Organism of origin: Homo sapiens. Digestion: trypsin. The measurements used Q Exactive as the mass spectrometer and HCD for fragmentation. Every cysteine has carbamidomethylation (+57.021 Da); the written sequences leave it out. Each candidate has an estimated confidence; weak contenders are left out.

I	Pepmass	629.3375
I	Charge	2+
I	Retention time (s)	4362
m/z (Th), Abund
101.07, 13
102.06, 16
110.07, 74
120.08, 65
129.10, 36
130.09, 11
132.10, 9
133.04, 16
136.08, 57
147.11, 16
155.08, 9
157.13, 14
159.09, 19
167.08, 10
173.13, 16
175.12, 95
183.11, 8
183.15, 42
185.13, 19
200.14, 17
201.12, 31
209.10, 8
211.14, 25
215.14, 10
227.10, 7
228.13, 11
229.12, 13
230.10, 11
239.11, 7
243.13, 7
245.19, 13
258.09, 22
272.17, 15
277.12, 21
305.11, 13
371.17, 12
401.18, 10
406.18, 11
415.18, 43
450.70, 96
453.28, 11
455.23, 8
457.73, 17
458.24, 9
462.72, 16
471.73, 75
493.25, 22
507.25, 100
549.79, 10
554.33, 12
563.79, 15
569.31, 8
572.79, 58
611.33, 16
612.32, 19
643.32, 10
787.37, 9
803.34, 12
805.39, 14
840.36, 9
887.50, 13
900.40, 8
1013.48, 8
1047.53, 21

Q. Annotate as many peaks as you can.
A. [(110.07, "H immonium"), (120.08, "F immonium"), (132.10, "y(1)"), (133.04, "C(cam) immonium"), (157.13, "internal AL-CO"), (173.13, "internal VT-CO"), (183.11, "internal VT-H2O"), (183.15, "a(2)"), (185.13, "internal AL"), (201.12, "internal VT"), (209.10, "internal HA"), (211.14, "b(2)"), (230.10, "internal PC-CO"), (239.11, "internal TH"), (245.19, "y(2)"), (258.09, "internal PC"), (371.17, "b(3)"), (453.28, "y(4)"), (462.72, "b(8)-H2O^2+"), (471.73, "b(8)^2+"), (507.25, "b(9)^2+"), (554.33, "y(5)"), (563.79, "b(10)^2+"), (572.79, "y(10)^2+"), (805.39, "b(7)"), (887.50, "y(8)"), (1013.48, "b(9)"), (1047.53, "y(9)")]

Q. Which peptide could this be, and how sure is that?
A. LPCSFVTHALL (99%)

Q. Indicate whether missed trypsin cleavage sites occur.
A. No missed sites.